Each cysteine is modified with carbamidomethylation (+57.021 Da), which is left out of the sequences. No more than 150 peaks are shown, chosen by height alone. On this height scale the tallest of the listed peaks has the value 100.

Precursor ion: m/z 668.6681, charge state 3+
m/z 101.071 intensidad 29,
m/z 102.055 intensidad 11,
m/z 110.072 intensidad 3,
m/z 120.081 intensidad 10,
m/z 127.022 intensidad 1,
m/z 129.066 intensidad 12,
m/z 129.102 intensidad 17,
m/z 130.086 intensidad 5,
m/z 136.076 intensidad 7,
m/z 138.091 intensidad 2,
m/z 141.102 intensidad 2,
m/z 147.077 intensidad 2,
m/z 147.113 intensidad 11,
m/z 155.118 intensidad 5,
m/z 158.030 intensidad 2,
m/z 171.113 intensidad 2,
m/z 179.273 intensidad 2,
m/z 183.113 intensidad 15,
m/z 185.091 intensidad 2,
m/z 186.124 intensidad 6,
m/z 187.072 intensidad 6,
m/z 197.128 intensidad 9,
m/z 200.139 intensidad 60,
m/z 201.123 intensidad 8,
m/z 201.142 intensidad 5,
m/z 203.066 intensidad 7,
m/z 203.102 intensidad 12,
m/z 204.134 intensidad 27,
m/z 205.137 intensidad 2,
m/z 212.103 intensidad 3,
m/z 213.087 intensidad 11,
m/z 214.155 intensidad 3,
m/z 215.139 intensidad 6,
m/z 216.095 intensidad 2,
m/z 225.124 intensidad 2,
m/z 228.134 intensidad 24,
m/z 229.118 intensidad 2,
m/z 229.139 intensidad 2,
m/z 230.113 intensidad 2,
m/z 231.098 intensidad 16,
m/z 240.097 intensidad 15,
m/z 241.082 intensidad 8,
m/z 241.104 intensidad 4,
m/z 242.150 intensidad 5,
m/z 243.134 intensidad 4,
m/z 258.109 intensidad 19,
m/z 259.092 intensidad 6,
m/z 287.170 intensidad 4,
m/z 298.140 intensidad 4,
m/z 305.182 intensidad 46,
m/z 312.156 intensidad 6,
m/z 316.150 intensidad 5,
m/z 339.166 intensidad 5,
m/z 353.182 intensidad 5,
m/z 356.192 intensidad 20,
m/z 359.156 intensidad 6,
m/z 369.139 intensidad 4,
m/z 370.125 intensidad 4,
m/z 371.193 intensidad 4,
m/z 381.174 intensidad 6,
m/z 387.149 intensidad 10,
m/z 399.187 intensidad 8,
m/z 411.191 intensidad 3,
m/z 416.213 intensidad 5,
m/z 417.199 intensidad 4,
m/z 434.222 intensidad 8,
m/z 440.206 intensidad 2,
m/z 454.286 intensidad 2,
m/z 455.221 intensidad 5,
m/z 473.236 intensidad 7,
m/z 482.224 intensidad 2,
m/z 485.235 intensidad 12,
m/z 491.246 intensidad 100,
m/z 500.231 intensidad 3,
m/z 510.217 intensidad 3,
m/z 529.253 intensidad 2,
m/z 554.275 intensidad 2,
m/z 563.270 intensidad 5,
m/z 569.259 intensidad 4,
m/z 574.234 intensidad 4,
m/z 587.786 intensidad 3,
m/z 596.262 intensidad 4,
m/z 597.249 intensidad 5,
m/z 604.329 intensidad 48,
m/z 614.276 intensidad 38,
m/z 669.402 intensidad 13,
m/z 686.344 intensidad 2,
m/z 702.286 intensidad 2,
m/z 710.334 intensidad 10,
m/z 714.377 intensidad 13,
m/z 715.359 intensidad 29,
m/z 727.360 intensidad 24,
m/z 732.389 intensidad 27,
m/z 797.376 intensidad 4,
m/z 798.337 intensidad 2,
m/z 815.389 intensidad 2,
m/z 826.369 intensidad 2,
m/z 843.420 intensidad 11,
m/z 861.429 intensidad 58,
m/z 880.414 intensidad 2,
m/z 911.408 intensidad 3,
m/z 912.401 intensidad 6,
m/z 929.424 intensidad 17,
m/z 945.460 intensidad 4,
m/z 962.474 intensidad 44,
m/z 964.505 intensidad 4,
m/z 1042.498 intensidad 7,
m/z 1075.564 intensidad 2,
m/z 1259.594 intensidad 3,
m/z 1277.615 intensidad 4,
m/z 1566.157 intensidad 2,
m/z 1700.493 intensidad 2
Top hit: NLQEEISDLTEQLGETGK
Confidence: probable, 90%
Mods: none
Molecular formula: C83H138N22O35
Precursor mass error: +6.5 ppm
Explained intensity: 87%
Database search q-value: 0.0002
Source protein: Slow myosin heavy chain 1 isoform X1 (smyhc1, A0ACD6B7H9)
Protein positions: 1506-1523
Neutral mass: 2002.982 Da
Order taken from the database: S7-D8
Assigned peaks: 101.071 immonium Q | 102.055 immonium E | 129.102 y(1)-H2O | 130.086 y(1)-NH3 | 147.113 y(1) | 171.113 LG internal | 183.113 IS-H2O internal | 186.124 y(2)-H2O | 187.072 GE internal | 197.128 LT-H2O internal | 200.139 a(2) | 201.123 IS internal | 201.142 a(2) iso1 | 203.066 SD internal | 203.102 TE-CO internal | 204.134 y(2) | 205.137 y(2) iso1 | 213.087 TE-H2O internal | 214.155 LQ-CO internal | 215.139 LT internal | 225.124 EI-H2O internal | 228.134 b(2) | 229.118 DL internal | 229.139 b(2) iso1 | 230.113 QE-CO internal | 231.098 TE internal | 240.097 QE-H2O internal | 241.082 EE-H2O internal | 242.150 LQ internal | 243.134 EI internal | 258.109 QE internal | 259.092 EE internal | 287.170 y(3)-H2O | 298.140 ISD-H2O internal | 305.182 y(3) | 316.150 ISD internal | 339.166 b(3)-NH3 | 353.182 LQE-H2O internal | 356.192 b(3) | 359.156 TEQ internal | 369.139 QEE-H2O internal | 371.193 LQE internal | 387.149 QEE internal | 416.213 y(4)-H2O | 417.199 y(4)-NH3 | 434.222 y(4) | 473.236 y(5)-H2O | 485.235 b(4) | 491.246 y(5) | 500.231 LQEE internal | 596.262 b(5)-H2O | 597.249 b(5)-NH3 | 604.329 y(6) | 614.276 b(5) | 710.334 b(6)-NH3 | 714.377 y(7)-H2O | 715.359 y(7)-NH3 | 727.360 b(6) | 732.389 y(7) | 797.376 b(7)-NH3 | 843.420 y(8)-H2O | 861.429 y(8) | 880.414 y(16)-NH3²⁺ | 911.408 b(8)-H2O | 912.401 b(8)-NH3 | 929.424 b(8) | 945.460 y(17)²⁺ | 962.474 y(9) | 1042.498 b(9) | 1075.564 y(10) | 1259.594 y(12)-H2O | 1277.615 y(12)

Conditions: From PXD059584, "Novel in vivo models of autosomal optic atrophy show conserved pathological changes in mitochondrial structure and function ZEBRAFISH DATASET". The sample was taken from Danio rerio. The sample: material: larval heads. Protease for the digest: trypsin. The peptides were measured on Q Exactive. Multiply charged fragments may be listed at their singly charged m/z, since the data were charge-deconvoluted.